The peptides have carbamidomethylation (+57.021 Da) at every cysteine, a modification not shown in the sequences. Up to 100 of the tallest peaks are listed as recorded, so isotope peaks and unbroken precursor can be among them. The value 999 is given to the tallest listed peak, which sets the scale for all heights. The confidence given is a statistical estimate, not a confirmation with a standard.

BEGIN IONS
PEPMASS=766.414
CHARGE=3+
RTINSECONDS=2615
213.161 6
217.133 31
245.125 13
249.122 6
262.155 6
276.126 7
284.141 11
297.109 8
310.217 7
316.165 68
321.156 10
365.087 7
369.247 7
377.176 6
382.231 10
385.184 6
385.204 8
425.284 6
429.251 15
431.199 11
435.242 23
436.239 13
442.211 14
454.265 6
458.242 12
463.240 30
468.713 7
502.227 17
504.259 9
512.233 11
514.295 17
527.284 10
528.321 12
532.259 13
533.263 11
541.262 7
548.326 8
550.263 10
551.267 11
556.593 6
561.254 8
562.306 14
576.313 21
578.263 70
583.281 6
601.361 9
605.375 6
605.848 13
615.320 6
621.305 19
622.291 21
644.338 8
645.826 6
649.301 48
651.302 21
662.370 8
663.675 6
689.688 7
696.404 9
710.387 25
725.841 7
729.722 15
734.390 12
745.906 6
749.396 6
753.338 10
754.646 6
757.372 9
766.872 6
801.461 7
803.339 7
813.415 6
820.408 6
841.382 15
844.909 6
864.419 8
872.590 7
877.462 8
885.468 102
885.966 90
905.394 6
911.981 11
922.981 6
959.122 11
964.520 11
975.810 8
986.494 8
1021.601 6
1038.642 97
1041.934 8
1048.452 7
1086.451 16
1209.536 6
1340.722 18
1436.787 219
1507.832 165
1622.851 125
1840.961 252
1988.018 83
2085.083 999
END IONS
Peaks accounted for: 514.295 = y4, 1038.642 = y9, 605.848 = y11^2, 1436.787 = y13, 1507.832 = y14, 1622.851 = y15, 885.468 = y16^2, 1840.961 = y17, 1988.018 = y18, 2085.083 = y19, 213.161 = b2, 310.217 = b3, 528.321 = b5, 710.387 = y13-NH3^2, 745.906 = y14-NH3^2, 911.981 = y17-H2O^2, 316.165 = internal PFA, 369.247 = internal LALA, 512.233 = internal PEGDL, 578.263 = internal PFAFD, 649.301 = internal PFAFDA, 885.966 = y16^2 iso1
Call: IVPFAFDAPEGDLALARPIER
Conf.: 0.99
Modifications: none | Molecular formula: C106H165N27O30 | Monoisotopic mass: 2296.2216 Da | Backbone bonds with an ion: 10 of 20 | Protein: Glutamine-dependent NAD(+) synthetase (nadE, A0A0H3CE54) | Order not shown by the fragments: I1-V2, P9-E10, G11-D12, L13-R17, P18-R21

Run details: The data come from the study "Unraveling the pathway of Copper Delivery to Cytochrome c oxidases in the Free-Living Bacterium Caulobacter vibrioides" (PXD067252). The material is from Caulobacter vibrioides NA1000. Sample conditions: strain: NA1000; material: whole cells. Peptides were generated by digestion with trypsin. The spectra were recorded on timsTOF Pro.